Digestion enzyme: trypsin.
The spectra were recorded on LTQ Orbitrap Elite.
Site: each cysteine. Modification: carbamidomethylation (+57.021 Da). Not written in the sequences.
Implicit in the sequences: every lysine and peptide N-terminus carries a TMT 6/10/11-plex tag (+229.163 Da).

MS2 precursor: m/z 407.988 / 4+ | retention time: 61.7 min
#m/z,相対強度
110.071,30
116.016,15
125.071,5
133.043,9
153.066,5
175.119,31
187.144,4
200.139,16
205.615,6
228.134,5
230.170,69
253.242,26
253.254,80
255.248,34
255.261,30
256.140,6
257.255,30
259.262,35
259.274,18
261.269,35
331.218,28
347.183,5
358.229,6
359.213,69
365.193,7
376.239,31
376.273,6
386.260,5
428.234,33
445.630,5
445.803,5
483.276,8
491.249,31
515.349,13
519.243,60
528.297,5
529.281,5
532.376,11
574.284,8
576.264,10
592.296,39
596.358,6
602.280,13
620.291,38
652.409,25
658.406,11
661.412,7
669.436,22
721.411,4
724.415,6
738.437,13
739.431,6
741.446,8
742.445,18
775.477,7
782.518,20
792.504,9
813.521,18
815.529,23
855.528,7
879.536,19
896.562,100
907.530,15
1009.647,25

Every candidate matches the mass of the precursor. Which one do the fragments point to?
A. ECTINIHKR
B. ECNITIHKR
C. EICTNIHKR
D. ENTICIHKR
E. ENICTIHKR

Selected: A, ECTINIHKR. How many b and y ions does each candidate match? 9 for A, 6 for B, 6 for C, 5 for D and 5 for E.

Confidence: very strong
Ions assigned: 110.071 -> imm. H, 133.043 -> imm. C(cam), 175.119 -> y1+, 200.139 -> int. IN-CO, 228.134 -> int. IN, 230.170 -> cleaved tag, 331.218 -> a1+, 359.213 -> b1+, 365.193 -> int. NIH, 491.249 -> a2+, 515.349 -> y2-NH3+, 519.243 -> b2+, 532.376 -> y2+, 592.296 -> a3+, 602.280 -> b3-H2O+, 620.291 -> b3+, 652.409 -> y3-NH3+, 669.436 -> y3+, 782.518 -> y4+, 879.536 -> y5-NH3+, 896.562 -> y5+, 1009.647 -> y6+